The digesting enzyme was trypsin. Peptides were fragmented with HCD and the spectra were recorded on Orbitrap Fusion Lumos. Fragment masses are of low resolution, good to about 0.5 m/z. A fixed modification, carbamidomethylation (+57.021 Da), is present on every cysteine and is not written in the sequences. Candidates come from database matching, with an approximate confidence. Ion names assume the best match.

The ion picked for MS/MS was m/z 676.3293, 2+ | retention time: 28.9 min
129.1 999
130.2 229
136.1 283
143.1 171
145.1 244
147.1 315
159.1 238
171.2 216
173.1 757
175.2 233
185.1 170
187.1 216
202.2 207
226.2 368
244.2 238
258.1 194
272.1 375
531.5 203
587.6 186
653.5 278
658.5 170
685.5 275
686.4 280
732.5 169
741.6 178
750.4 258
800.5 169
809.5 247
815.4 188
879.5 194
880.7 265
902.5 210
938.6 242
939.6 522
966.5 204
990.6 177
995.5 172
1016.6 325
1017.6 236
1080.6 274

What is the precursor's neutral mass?
1350.644 Da, the result of (m/z minus 1.00728) times 2.

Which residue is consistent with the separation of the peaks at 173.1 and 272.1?
Taking the difference yields 99.0, in agreement with valine (V), residue mass 99.1.

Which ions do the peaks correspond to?
175.2 y1
750.4 y6
879.5 y7
966.5 y8
1080.6 y9
173.1 b2
272.1 b3
145.1 a2
244.2 a3

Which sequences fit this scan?
TAVNSESIDIM[+15.9949]R (prob. 0.99)

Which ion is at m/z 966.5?
The m/z 966.5 peak is y8, meaning the last 8 residues (SESIDIMR), charge 1+.

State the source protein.
GST C-terminal domain-containing protein (A0A913Y6X6), residues 408 to 419; it is shared, with other genes numbering 1.